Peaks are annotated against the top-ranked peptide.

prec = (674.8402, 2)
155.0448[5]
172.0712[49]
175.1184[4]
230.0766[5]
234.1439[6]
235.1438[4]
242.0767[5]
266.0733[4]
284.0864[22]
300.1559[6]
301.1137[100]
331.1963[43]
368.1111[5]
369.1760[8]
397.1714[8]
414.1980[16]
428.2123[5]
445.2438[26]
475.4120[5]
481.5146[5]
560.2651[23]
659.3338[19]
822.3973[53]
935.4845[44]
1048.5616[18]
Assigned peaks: y2 +SK 234.1439, y3 +P 331.1963, y4 +N 445.2438, y5 +D 560.2651, y6 +V 659.3338, y7 +Y 822.3973, y8 +I 935.4845, y9 +I 1048.5616, b2 +NG 172.0712, b3 +E 301.1137, b4 +I 414.1980, y4-NH3 428.2123, b2-NH3 155.0448, b3-NH3 284.0864, b4-NH3 397.1714, int DN 230.0766, int GEI 300.1559
Rank 1: NGEIIYVDNPSK (99%)
Theoretical neutral mass: 1347.6670 Da
Mass error: -0.9 ppm
Explained intensity: 92%
Bonds covered: 9 of 11
Protein match: Elongation factor 4 (lepA, Q9I5G8)
Protein positions: 381-392
Taxon: Pseudomonas aeruginosa
Stretches of unproven order: N1-G2, S11-K12

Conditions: The sample under study is from Pseudomonas aeruginosa PAO1. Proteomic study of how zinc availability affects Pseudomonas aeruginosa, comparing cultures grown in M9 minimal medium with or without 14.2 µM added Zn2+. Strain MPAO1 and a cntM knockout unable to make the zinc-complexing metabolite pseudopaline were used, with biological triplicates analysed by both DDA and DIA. Sample conditions: material: cells; medium: M9 minimal medium; time: 16 h (mid-log phase). The protease here was trypsin. Spectra from Q Exactive.